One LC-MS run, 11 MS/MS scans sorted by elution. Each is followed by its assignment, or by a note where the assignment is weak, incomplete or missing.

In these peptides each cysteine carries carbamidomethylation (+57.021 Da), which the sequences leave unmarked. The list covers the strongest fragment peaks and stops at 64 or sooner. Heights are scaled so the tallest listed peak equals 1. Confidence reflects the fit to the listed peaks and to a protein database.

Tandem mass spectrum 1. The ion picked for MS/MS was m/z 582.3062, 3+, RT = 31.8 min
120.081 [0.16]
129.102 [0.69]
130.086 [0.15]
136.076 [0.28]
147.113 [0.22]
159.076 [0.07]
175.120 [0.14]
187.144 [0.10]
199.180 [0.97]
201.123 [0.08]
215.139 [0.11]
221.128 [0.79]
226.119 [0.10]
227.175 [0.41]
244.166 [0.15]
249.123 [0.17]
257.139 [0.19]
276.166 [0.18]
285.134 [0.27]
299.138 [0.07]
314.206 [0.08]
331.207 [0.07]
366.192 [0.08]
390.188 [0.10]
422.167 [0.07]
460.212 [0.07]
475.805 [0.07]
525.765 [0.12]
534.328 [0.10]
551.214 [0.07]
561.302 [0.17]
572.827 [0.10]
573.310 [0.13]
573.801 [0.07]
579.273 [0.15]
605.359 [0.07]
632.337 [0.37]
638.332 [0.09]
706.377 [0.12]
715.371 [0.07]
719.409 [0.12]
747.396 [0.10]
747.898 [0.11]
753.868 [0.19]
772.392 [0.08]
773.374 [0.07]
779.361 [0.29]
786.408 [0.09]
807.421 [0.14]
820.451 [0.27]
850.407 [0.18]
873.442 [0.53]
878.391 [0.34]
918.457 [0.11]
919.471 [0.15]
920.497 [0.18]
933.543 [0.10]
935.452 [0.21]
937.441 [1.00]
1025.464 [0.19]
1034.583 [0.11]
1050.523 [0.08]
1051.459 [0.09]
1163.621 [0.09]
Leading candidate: TFTTQETITNATSAKK with an M+3 precursor
Certainty: 0.99
Competing matches: none
Explained intensity: 29%
Fragment annotation:
| m/z | ion |
|---|---|
| 120.081 | Imm-F |
| 129.102 | y1-H2O |
| 130.086 | y1-NH3 |
| 147.113 | y1 |
| 221.128 | a2 |
| 249.123 | b2 |
| 534.328 | y5 |
| 573.310 | y11-H2O^2 |
| 573.801 | y11-NH3^2 |
| 579.273 | b5 |
| 605.359 | y6 |
| 719.409 | y7 |
| 747.396 | y14^2 |
| 747.898 | y14^2 13C |
| 820.451 | y8 |
| 933.543 | y9 |
| 1034.583 | y10 |
| 1163.621 | y11 |

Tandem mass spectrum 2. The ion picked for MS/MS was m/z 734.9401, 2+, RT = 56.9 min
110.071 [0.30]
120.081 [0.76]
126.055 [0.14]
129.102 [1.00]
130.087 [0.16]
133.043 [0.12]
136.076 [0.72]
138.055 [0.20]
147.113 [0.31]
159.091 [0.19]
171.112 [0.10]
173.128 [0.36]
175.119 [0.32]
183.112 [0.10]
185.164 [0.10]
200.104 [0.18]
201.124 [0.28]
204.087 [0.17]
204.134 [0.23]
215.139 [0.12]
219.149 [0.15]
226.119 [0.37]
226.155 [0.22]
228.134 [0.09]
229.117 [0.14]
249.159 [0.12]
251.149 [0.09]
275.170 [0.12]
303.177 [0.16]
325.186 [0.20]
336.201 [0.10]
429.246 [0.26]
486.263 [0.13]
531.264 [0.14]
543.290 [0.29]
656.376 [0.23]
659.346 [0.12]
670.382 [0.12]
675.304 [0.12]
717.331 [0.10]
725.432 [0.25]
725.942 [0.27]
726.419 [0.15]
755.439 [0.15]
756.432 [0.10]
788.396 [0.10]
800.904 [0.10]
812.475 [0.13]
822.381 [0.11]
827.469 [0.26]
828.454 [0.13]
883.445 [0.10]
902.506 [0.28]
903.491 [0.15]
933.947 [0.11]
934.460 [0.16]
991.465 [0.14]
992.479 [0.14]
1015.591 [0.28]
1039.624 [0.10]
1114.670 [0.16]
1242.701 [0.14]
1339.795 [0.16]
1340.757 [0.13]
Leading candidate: KPQVLFVLGGPGAGK with an M+1 precursor
Certainty: 0.99
Competing matches: none
Explained intensity: 47%
Fragment annotation:
| m/z | ion |
|---|---|
| 120.081 | Imm-F |
| 129.102 | y1-H2O |
| 130.087 | y1-NH3 |
| 147.113 | y1 |
| 204.134 | y2 |
| 226.119 | PGA internal |
| 226.155 | b2 |
| 228.134 | LGG internal |
| 275.170 | y3 |
| 325.186 | PQV internal |
| 336.201 | b3-H2O |
| 429.246 | y5 |
| 486.263 | y6 |
| 543.290 | y7 |
| 656.376 | y8 |
| 670.382 | y14^2 |
| 725.432 | p-H2O^2 |
| 755.439 | y9 |
| 902.506 | y10 |
| 1015.591 | y11 |
| 1039.624 | b10 |
| 1114.670 | y12 |
| 1242.701 | y13 |
| 1339.795 | y14 |

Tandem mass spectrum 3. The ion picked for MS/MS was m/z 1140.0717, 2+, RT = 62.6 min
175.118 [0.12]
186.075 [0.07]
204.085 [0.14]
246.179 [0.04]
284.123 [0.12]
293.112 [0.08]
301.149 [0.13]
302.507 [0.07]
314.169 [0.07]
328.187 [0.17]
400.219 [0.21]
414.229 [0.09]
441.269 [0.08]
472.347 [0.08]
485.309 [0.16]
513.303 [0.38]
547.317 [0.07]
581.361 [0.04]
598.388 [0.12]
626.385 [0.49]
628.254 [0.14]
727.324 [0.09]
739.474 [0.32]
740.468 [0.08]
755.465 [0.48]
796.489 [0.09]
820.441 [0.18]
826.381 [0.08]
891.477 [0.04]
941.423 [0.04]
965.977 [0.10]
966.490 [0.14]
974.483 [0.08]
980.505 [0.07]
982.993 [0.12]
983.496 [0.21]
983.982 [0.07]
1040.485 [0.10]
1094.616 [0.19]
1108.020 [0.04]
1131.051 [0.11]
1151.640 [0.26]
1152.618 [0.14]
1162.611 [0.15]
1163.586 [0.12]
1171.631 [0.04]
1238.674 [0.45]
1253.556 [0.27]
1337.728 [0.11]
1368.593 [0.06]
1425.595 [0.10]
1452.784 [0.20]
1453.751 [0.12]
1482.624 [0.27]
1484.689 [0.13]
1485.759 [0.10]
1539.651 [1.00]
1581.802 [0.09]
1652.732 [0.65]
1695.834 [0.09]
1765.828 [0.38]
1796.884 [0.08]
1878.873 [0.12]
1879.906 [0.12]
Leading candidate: GKDVIIIGGGDTGCDCIATSLR with an M+1 precursor
Certainty: 0.99
Competing matches: none
Explained intensity: 53%
Fragment annotation:
| m/z | ion |
|---|---|
| 175.118 | y1 |
| 284.123 | b3-NH3 |
| 301.149 | b3 |
| 328.187 | DVI internal |
| 400.219 | b4 |
| 441.269 | DVII internal |
| 485.309 | a5 |
| 513.303 | b5 |
| 547.317 | y5 |
| 598.388 | a6 |
| 626.385 | b6 |
| 739.474 | b7 |
| 796.489 | b8 |
| 820.441 | y7 |
| 1131.051 | p-NH3^2 |
| 1253.556 | y11 |
| 1368.593 | y12 |
| 1425.595 | y13 |
| 1482.624 | y14 |
| 1539.651 | y15 |
| 1652.732 | y16 |
| 1765.828 | y17 |
| 1878.873 | y18 |

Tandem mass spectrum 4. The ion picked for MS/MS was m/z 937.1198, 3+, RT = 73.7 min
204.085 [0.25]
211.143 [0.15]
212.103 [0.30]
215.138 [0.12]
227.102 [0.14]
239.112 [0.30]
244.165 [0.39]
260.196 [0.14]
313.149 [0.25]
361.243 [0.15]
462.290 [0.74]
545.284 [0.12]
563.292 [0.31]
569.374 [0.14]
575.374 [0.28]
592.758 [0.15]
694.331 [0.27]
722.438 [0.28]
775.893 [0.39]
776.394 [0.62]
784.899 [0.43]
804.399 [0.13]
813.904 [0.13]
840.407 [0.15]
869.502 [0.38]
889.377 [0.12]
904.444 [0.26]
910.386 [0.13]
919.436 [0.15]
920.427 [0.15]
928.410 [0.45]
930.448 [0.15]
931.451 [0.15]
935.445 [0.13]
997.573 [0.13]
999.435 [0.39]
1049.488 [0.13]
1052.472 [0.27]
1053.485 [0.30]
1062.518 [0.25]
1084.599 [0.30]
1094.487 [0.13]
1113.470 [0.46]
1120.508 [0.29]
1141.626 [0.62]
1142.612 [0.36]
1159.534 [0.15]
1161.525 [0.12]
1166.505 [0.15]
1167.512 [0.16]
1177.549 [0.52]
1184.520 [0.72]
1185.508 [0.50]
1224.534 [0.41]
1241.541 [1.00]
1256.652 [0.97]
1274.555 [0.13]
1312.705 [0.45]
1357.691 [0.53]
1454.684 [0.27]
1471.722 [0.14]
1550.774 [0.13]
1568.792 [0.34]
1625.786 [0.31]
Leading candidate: HTGPGIMSM[+15.9949]ANAGPNTN[+0.9840]GSQFFITTIK
Certainty: 0.85
Competing matches: HTGPGIM[+15.9949]SMANAGPNTN[+0.9840]GSQFFITTIK 0.10
The peaks do not settle the modification site.
Precursor mass error: +5.9 ppm | Explained intensity: 69%
Fragment annotation (top candidate):
| m/z | ion |
|---|---|
| 212.103 | PN internal |
| 215.138 | IT internal |
| 239.112 | b2 |
| 260.196 | y2 |
| 313.149 | PNT internal |
| 361.243 | y3 |
| 462.290 | y4 |
| 545.284 | b6-H2O |
| 563.292 | b6 |
| 575.374 | y5 |
| 592.758 | b12^2 |
| 694.331 | b7 |
| 722.438 | y6 |
| 775.893 | y14-H2O^2 |
| 776.394 | y14-NH3^2 |
| 784.899 | y14^2 |
| 804.399 | y15-H2O^2 |
| 840.407 | y16-NH3^2 |
| 869.502 | y7 |
| 910.386 | b9-H2O |
| 928.410 | b9 |
| 931.451 | p-NH3^3 |
| 997.573 | y8 |
| 999.435 | b10 |
| 1049.488 | y20-H2O^2 |
| 1084.599 | y9 |
| 1113.470 | b11 |
| 1141.626 | y10 |
| 1166.505 | b12-H2O |
| 1167.512 | b12-NH3 |
| 1184.520 | b12 |
| 1224.534 | b13-NH3 |
| 1241.541 | b13 |
| 1256.652 | y11 |
| 1357.691 | y12 |
| 1471.722 | y13 |
| 1550.774 | y14-H2O |
| 1568.792 | y14 |
| 1625.786 | y15 |

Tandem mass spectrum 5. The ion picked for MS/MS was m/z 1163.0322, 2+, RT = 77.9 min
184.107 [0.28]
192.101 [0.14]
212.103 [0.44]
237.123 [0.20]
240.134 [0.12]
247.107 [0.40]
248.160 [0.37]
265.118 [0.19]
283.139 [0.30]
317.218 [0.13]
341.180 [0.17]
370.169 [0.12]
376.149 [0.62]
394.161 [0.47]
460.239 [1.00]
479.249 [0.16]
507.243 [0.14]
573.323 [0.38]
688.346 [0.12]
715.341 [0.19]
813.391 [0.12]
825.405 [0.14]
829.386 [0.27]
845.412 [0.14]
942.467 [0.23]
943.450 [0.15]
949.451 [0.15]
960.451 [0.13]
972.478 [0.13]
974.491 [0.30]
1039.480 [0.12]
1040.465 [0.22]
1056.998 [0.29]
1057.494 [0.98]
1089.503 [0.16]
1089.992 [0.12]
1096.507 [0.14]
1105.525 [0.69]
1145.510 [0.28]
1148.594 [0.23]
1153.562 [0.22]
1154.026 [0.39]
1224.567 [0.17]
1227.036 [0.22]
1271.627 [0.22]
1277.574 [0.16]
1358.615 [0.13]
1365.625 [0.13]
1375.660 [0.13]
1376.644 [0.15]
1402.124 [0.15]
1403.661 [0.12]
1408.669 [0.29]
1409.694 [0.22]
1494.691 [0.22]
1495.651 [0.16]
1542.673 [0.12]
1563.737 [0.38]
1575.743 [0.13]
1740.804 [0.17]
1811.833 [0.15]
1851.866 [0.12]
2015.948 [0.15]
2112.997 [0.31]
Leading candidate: N[+0.9840]PPGFAFVEFEDARDAEDAVK
Certainty: 0.85
Competing matches: NPPGFAFVEFEDARDAEDAVK with an M+1 precursor 0.10
The extra dalton could be deamidation or an isotope peak.
Precursor mass error: -4.2 ppm | Explained intensity: 25%
Fragment annotation (top candidate):
| m/z | ion |
|---|---|
| 317.218 | y3 |
| 813.391 | b8-H2O |
| 960.451 | b9 |
| 974.491 | y9 |
| 1040.465 | b19^2 |
| 1056.998 | y19^2 |
| 1089.503 | y10 |
| 1089.992 | b20^2 |
| 1096.507 | y20-H2O^2 |
| 1105.525 | y20^2 |
| 1154.026 | p-H2O^2 |
| 1365.625 | y12 |
| 1494.691 | y13 |
| 1575.743 | y14-H2O |
| 1740.804 | y15 |
| 1811.833 | y16 |
| 2015.948 | y18 |
| 2112.997 | y19 |

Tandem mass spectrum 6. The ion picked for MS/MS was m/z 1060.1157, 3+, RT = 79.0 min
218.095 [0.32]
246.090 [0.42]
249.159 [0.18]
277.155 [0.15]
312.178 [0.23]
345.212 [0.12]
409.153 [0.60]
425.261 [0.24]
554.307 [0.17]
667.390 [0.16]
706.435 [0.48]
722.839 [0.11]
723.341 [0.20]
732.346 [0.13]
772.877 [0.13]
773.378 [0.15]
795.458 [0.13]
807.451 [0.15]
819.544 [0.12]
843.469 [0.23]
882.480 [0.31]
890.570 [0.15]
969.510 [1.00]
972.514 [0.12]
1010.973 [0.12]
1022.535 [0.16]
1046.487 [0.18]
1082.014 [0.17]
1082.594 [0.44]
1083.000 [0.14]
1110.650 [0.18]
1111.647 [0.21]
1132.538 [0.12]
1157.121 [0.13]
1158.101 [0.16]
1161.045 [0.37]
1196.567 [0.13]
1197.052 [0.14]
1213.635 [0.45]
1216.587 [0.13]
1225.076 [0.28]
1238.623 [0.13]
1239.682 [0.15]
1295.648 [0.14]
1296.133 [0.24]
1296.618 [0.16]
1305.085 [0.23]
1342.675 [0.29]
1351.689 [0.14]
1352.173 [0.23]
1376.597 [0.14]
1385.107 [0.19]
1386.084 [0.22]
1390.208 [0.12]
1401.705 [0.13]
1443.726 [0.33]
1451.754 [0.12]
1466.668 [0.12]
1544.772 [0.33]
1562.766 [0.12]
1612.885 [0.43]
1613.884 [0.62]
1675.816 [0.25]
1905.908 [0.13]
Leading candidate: NMYCCGAGTAADTEMTTEMISSQLELHR with an M+1 precursor
Certainty: 0.99
Competing matches: none
Explained intensity: 53%
Fragment annotation:
| m/z | ion |
|---|---|
| 218.095 | a2 |
| 246.090 | b2 |
| 312.178 | y2 |
| 409.153 | b3 |
| 425.261 | y3 |
| 554.307 | y4 |
| 667.390 | y5 |
| 795.458 | y6 |
| 882.480 | y7 |
| 969.510 | y8 |
| 1010.973 | y17^2 |
| 1046.487 | y18^2 |
| 1082.014 | y19^2 |
| 1082.594 | y9 |
| 1132.538 | y20^2 |
| 1161.045 | y21^2 |
| 1196.567 | y22^2 |
| 1213.635 | y10 |
| 1225.076 | y23^2 |
| 1305.085 | y24^2 |
| 1342.675 | y11 |
| 1376.597 | y25-NH3^2 |
| 1385.107 | y25^2 |
| 1443.726 | y12 |
| 1544.772 | y13 |
| 1675.816 | y14 |
| 1905.908 | y16 |

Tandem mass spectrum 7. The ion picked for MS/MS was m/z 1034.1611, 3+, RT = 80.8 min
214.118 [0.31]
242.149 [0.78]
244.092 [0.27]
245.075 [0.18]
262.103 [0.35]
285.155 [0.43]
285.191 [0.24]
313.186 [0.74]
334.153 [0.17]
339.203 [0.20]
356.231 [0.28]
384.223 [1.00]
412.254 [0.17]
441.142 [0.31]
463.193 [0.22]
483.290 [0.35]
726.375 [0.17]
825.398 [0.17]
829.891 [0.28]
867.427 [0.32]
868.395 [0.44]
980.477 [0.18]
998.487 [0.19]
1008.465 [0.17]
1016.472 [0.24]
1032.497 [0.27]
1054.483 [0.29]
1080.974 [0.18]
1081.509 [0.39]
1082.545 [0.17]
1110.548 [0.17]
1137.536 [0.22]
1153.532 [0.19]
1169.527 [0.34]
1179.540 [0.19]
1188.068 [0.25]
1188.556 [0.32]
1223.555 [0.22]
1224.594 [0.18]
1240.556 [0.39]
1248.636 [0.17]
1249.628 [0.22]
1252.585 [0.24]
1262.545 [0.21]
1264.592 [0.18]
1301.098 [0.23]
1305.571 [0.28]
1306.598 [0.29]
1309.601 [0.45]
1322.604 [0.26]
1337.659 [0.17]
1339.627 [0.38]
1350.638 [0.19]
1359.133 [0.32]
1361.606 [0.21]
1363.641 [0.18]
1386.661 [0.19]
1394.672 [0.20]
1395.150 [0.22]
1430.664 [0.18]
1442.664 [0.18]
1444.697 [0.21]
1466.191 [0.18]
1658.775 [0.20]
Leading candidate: AVAAAVNETIESAGVNEIVADSVHQNNLNE, carrying a sodium ion in place of a proton (+21.982 Da) at an undetermined site
Certainty: 0.90
Competing matches: none
Fragment annotation:
| m/z | ion |
|---|---|
| 214.118 | VN internal |
| 242.149 | b3 |
| 244.092 | y2-H2O |
| 245.075 | y2-NH3 |
| 262.103 | y2 |
| 285.155 | AVN internal |
| 285.191 | a4 |
| 313.186 | b4 |
| 356.231 | a5 |
| 384.223 | b5 |
| 483.290 | b6 |
| 726.375 | b8 |
| 868.395 | y7 |
| 1016.472 | y19^2 |
| 1054.483 | y9 |
| 1080.974 | y20^2 |
| 1137.536 | y21^2 |
| 1169.527 | y10 |
| 1179.540 | y22-NH3^2 |
| 1188.068 | y22^2 |
| 1240.556 | y11 |
| 1249.628 | b25^2 |
| 1252.585 | y23^2 |
| 1301.098 | y24-NH3^2 |
| 1309.601 | y24^2 |
| 1322.604 | y12-NH3 |
| 1339.627 | y12 |
| 1350.638 | y25-NH3^2 |
| 1359.133 | y25^2 |
| 1363.641 | b27^2 |
| 1394.672 | y26^2 |

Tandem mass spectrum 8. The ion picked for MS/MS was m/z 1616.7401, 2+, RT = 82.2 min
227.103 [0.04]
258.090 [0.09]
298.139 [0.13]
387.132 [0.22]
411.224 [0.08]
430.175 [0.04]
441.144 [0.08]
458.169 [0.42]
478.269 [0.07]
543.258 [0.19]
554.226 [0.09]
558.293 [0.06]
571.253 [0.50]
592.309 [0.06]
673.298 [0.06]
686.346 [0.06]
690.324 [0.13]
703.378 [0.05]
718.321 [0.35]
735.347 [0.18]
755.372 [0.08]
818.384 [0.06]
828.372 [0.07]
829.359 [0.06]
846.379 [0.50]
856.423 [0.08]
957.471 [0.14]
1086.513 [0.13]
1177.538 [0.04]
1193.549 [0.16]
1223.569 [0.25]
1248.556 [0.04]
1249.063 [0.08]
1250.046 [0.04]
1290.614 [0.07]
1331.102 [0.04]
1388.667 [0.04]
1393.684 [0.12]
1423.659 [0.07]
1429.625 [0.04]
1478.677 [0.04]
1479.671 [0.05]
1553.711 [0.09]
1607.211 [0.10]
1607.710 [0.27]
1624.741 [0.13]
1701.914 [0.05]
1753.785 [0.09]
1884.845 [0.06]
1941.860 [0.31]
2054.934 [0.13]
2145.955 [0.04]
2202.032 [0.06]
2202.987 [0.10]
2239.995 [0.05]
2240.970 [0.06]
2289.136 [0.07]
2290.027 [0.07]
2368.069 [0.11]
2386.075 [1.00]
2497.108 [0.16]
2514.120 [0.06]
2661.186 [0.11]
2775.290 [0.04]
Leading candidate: CPEALFQPSFLGMEACGIHETTYNSIMK with an M+1 precursor
Certainty: 0.99
Competing matches: none
Explained intensity: 86%
Fragment annotation:
| m/z | ion |
|---|---|
| 227.103 | PE internal |
| 258.090 | b2 |
| 298.139 | PEA internal |
| 387.132 | b3 |
| 411.224 | PEAL internal |
| 430.175 | a4 |
| 458.169 | b4 |
| 478.269 | y4 |
| 543.258 | a5 |
| 558.293 | PEALF internal |
| 571.253 | b5 |
| 592.309 | y5 |
| 686.346 | PEALFQ internal |
| 690.324 | a6 |
| 718.321 | b6 |
| 755.372 | y6 |
| 818.384 | a7 |
| 828.372 | b7-H2O |
| 829.359 | b7-NH3 |
| 846.379 | b7 |
| 856.423 | y7 |
| 957.471 | y8 |
| 1086.513 | y9 |
| 1177.538 | b10 |
| 1193.549 | y21^2 |
| 1223.569 | y10 |
| 1248.556 | y22-H2O^2 |
| 1249.063 | y22-NH3^2 |
| 1290.614 | b11 |
| 1331.102 | y23^2 |
| 1393.684 | y12 |
| 1478.677 | b13 |
| 1479.671 | b13 13C |
| 1553.711 | y13 |
| 1607.211 | p-H2O^2 |
| 1607.710 | b14 |
| 1624.741 | y14 |
| 1753.785 | y15 |
| 1884.845 | y16 |
| 1941.860 | y17 |
| 2054.934 | y18 |
| 2145.955 | b19 |
| 2368.069 | y21-H2O |
| 2386.075 | y21 |
| 2497.108 | y22-NH3 |
| 2514.120 | y22 |
| 2661.186 | y23 |

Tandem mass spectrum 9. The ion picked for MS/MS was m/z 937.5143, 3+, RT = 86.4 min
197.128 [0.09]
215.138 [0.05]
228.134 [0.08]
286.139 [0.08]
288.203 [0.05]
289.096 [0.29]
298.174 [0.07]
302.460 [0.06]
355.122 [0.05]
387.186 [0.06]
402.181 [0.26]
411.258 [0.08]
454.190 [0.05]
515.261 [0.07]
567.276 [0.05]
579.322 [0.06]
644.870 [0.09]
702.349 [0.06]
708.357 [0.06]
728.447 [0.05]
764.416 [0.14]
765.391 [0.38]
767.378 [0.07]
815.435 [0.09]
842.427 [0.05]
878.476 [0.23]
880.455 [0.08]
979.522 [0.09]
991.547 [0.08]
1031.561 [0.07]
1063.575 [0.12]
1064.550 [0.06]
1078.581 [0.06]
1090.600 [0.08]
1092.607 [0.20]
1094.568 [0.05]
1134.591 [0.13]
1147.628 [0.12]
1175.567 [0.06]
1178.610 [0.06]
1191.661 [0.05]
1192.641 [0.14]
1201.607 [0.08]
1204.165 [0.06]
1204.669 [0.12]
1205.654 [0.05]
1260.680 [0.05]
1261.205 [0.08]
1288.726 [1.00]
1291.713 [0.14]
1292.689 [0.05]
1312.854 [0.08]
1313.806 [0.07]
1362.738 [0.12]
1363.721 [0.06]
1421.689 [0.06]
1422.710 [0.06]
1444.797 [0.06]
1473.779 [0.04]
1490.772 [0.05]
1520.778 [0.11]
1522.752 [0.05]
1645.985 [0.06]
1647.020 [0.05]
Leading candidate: GTGKWTAISALDYGVPVTLIGESVFAR with an M+2 precursor
Certainty: 0.90
Competing matches: none
Explained intensity: 43%
Fragment annotation:
| m/z | ion |
|---|---|
| 298.174 | PVT internal |
| 387.186 | SALD internal |
| 411.258 | PVTL internal |
| 579.322 | y5 |
| 644.870 | y12^2 |
| 702.349 | b7 |
| 708.357 | y6 |
| 765.391 | y7 |
| 815.435 | b8 |
| 878.476 | y8 |
| 991.547 | y9 |
| 1092.607 | y10 |
| 1191.661 | y11 |
| 1201.607 | b12 |
| 1288.726 | y12 |
| 1421.689 | b14 |
| 1444.797 | y14 |
| 1520.778 | b15 |

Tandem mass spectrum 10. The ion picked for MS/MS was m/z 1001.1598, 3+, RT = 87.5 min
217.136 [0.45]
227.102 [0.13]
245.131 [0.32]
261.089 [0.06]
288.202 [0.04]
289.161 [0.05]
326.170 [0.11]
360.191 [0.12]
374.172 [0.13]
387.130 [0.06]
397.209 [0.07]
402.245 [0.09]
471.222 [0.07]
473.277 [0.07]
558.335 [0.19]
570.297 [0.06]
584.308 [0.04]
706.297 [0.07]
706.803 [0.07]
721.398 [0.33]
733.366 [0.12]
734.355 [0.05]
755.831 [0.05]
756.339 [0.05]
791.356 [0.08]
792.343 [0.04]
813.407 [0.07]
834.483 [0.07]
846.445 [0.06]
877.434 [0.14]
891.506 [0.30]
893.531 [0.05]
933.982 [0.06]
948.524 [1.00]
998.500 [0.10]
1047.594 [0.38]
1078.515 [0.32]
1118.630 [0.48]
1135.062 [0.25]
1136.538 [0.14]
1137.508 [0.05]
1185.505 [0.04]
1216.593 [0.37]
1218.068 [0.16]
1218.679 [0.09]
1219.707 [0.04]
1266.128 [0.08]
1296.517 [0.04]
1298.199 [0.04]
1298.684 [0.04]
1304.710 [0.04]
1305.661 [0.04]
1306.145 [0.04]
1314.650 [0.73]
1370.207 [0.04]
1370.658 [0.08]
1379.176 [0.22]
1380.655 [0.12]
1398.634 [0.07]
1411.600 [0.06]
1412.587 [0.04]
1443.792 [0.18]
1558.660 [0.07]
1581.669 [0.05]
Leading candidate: none found

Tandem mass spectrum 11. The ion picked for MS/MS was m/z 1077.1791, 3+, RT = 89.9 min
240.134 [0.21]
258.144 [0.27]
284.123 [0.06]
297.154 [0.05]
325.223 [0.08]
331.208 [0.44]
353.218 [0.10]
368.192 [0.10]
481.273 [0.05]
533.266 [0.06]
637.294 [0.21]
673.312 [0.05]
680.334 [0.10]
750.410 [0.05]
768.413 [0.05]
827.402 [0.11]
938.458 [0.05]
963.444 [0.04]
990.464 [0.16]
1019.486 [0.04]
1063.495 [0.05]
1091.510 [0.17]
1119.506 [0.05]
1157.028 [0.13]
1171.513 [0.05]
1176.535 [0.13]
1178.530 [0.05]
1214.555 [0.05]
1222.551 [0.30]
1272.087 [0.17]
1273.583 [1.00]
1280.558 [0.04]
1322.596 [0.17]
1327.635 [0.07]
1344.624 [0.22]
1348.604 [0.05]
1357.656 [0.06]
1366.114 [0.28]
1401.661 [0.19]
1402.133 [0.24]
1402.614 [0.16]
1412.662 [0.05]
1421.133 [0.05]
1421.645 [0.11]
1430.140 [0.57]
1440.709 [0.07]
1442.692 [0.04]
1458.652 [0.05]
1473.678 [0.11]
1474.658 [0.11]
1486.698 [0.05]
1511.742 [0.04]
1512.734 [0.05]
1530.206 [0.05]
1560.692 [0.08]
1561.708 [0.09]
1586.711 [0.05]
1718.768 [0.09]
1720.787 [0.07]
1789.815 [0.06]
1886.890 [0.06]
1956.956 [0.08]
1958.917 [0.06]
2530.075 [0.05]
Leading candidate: no reliable match

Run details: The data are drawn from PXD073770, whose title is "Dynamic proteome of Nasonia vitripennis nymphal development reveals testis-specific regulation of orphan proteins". Organism(s): Nasonia vitripennis. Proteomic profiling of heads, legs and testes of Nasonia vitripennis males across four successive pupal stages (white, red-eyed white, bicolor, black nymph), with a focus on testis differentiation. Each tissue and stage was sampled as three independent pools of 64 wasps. Digestion enzyme: trypsin. Instrument: Q Exactive HF.